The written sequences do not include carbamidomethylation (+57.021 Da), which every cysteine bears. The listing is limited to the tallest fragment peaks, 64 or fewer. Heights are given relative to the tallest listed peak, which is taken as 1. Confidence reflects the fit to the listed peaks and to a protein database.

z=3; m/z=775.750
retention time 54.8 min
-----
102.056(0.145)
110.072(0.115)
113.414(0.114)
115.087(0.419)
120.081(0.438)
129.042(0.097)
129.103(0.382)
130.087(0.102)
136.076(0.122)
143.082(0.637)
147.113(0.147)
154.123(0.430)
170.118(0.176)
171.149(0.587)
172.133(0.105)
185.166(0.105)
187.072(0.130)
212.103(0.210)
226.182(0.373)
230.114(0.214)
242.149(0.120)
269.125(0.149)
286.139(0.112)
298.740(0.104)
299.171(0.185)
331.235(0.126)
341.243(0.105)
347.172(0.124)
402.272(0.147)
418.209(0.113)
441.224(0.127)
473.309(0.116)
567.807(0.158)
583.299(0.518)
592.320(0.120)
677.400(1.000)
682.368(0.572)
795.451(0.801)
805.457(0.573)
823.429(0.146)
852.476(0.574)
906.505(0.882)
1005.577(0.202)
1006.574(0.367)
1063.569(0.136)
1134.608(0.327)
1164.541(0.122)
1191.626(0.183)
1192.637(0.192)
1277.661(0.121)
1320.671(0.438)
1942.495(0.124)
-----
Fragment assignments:
147.113 → y1 +K
331.235 → y3 +AL
402.272 → y4 +A
473.309 → y5 +A
677.400 → y7 +GF
805.457 → y8 +Q
906.505 → y9 +T
1005.577 → y10 +V
143.082 → b1 +(carb)-V
242.149 → b2 +V
299.171 → b3 +G
583.299 → b5 +FH
682.368 → b6 +V
795.451 → b7 +L
852.476 → b8 +G
1063.569 → b10 +PN
1134.608 → b11 +A
567.807 → b11 2+
1191.626 → b12 +G
1320.671 → b13 +E
129.103 → y1-H2O
130.087 → y1-NH3
115.087 → a1
187.072 → internal-GE
212.103 → internal-PN
230.114 → internal-TQ
269.125 → internal-GPN
286.139 → internal-GEV
347.172 → internal-GFAA
441.224 → internal-VGFH
102.056 → imm E
110.072 → imm H
120.081 → imm F
1192.637 → b12 13C
Sequences that fit:
1. (carb)-VVGFHVLGPNAGEVTQGFAAALK	probable, 90%
Mods: carbamylation on the N-terminus | Formula: C106H165N29O30 | Monoisotopic mass: 2324.2277 Da | Cleavages seen: 18 of 22 | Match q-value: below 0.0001 | Protein: Thioredoxin reductase 1, cytoplasmic (Txnrd1, Q9JMH6) | Residues: 549-571 | Organism: Mus musculus | Precursor neutral mass: 2324.228 Da

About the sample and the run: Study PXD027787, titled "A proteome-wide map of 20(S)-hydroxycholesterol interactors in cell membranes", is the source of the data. Sample: Mus musculus. Sample details: strain: NIH3T3; material: cell lysate; extract: biotinylated 20(S)-hydroxycholesterol probe pulldown. Proteins were subjected to digestion with trypsin. Frag. method: HCD.